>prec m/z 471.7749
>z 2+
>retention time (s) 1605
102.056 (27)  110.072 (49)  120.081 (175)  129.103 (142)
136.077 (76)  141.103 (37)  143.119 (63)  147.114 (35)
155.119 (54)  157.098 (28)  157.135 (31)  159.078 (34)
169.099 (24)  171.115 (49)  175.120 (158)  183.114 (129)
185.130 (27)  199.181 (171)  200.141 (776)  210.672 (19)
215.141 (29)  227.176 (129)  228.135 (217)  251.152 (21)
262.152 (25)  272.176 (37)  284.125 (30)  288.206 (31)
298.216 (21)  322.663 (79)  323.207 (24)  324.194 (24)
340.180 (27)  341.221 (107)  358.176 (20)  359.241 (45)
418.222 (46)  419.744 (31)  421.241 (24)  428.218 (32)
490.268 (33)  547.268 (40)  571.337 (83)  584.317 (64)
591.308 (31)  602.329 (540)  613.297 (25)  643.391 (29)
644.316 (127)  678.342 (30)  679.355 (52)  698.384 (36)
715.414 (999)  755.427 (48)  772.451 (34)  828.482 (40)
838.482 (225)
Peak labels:
y1+ +R 175.120
y2+ +I 288.206
y3+ +A 359.241
y5+ +EN 602.329
y6+ +L 715.414
b2+ +NL 228.135
b3+ +L 341.221
y5-H2O+ 584.317
y6-NH3+ 698.384
b3-H2O+ 323.207
b3-NH3+ 324.194
a2+ 200.141
int AI-CO 157.135
int AI 185.130
int LL-CO 199.181
int LL 227.176
int LENA 428.218
E immonium 102.056
Top candidate: NLLENAIR, firm
Modifications: none
Theoretical neutral mass: 941.5294 Da
Precursor mass error: +6.2 ppm
Intensity explained: 62%
Bonds covered: 5 of 7
Measured neutral mass: 941.535 Da
Order not shown by the fragments: N1-L2, E4-N5

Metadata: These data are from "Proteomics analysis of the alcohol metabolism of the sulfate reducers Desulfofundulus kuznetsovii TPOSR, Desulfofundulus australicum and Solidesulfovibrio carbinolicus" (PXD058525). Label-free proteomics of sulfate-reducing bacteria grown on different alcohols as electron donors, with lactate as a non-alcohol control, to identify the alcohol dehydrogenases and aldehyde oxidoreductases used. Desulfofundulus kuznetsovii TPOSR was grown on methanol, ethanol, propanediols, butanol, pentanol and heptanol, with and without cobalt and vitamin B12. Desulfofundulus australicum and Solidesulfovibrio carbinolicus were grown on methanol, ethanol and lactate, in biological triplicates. Experimental condition: material: cells; genotype: wild type; treatment: electron donor: methanol; dose: 20 mM; medium: sulfate basal medium with cobalt and vitamin B12; time: mid-exponential phase. Proteolysis: trypsin. Setup: Orbitrap Exploris 480, HCD.